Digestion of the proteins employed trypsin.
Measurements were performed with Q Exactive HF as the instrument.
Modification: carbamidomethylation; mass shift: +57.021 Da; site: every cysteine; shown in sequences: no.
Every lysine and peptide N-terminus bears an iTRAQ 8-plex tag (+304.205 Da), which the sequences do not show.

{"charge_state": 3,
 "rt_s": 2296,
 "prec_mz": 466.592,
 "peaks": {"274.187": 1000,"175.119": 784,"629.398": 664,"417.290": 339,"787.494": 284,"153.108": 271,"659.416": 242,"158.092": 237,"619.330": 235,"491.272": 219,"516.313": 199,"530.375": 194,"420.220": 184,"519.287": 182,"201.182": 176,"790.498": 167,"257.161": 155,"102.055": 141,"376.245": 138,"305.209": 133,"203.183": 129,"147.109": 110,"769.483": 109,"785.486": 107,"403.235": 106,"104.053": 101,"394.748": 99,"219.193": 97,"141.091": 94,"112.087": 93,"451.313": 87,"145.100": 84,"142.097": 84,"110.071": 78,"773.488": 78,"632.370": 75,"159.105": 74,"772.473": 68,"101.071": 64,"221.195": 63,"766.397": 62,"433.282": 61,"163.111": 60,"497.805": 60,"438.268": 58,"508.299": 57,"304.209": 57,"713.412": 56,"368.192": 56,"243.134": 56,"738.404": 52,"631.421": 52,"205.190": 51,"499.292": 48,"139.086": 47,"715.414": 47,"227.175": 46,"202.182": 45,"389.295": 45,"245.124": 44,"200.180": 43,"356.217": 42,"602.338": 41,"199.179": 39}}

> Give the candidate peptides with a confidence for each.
{"ADQFLVGTSR": "99%"}

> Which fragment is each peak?
101.071 imm Q; 112.087 imm R-NH3; 158.092 y1-NH3; 175.119 y1; 245.124 y2-NH3; 305.209 cleaved tag; 376.245 b1; 420.220 y4; 491.272 b2; 519.287 y5; 619.330 b3; 632.370 y6; 738.404 a4; 766.397 b4

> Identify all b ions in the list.
b1, b2, b3 and b4.

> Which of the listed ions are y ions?
y1, y4, y5 and y6.